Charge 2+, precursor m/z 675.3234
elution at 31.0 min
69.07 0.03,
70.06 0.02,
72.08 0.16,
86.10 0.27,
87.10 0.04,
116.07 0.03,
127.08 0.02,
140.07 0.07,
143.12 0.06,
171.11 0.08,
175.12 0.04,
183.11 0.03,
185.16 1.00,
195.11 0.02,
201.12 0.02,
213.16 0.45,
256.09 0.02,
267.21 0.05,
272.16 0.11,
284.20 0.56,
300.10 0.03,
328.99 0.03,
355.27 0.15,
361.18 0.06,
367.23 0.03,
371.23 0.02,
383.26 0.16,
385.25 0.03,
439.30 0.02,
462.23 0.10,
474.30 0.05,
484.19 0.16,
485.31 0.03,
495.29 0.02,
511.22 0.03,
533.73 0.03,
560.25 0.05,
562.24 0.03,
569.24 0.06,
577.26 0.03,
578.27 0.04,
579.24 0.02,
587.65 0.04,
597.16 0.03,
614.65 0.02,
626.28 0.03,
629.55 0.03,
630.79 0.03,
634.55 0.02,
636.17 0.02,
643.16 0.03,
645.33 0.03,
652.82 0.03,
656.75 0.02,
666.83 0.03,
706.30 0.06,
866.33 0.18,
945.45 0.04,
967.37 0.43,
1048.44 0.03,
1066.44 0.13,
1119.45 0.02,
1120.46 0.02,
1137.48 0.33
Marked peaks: y1 175.12; y3 361.18; y4 462.23; y5 577.26; y6 706.30; y7 866.33; y8 967.37; y8^2+ 484.19; y9 1066.44; y9^2+ 533.73; y10 1137.48; y10^2+ 569.24; b2 213.16; b3 284.20; b4 383.26; y9-H2O 1048.44; y10-NH3 1120.46; y10-H2O^2+ 560.25; a2 185.16; a4 355.27; AV internal 171.11; VT internal 201.12; IAVT internal 385.25; imm(V) 72.08; imm(L/I) 86.10
Possible identities: {"VIAVTC(cam)EDTGER": "high, 99%"}
Intensity explained: 78%
Bonds covered: 9 of 11
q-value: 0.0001
Precursor neutral mass: 1348.632 Da
Order not fixed by the main ion series: V1-I2, G10-E11

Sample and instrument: Source species: Haloferax mediterranei ATCC 33500. Conditions of this sample: strain: R-4 (ATCC 33500); material: membrane fraction (detergent micelles); genotype: wild type; treatment: anaerobic with 50 mM nitrate (denitrifying); time: 6 days anaerobic incubation; medium: 20% salt water with 0.5% yeast extract; extract: Triton X-100 solubilised membrane proteins; method: reversed-phase peptide LC, positive ESI QTOF, Auto MS/MS. Peptides were produced with trypsin as the protease. Fragmentation type: CID.